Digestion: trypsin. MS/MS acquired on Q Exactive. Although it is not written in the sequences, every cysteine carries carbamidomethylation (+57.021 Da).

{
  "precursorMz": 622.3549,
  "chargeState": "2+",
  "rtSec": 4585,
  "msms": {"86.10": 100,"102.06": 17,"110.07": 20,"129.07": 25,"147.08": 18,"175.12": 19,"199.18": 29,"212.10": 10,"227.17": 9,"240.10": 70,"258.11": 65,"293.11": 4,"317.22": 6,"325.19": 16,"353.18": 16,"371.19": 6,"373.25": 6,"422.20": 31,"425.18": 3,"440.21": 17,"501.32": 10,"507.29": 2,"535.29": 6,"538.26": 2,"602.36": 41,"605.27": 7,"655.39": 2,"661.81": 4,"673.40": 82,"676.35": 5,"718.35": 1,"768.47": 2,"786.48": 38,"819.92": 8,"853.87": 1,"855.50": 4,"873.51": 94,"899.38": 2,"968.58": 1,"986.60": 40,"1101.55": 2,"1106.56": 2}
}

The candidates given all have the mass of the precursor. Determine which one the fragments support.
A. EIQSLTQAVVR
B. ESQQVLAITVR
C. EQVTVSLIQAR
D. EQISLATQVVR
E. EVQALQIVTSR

It's D: EQISLATQVVR. The number of matched b and y ions is 6 for A, 1 for B, 4 for C, 10 for D and 1 for E.

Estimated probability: 99%
What each peak is: 86.10 L/I immonium; 873.51 y8; 673.40 y6; 240.10 b2-H2O; 258.11 b2; 602.36 y5; 986.60 y9; 786.48 y7; 175.12 y1; 440.21 b4-H2O; 102.06 a1; 353.18 b3-H2O; 501.32 y4; 373.25 y3; 371.19 b3; 855.50 y8-H2O; 655.39 y6-H2O; 768.47 y7-H2O; 968.58 y9-H2O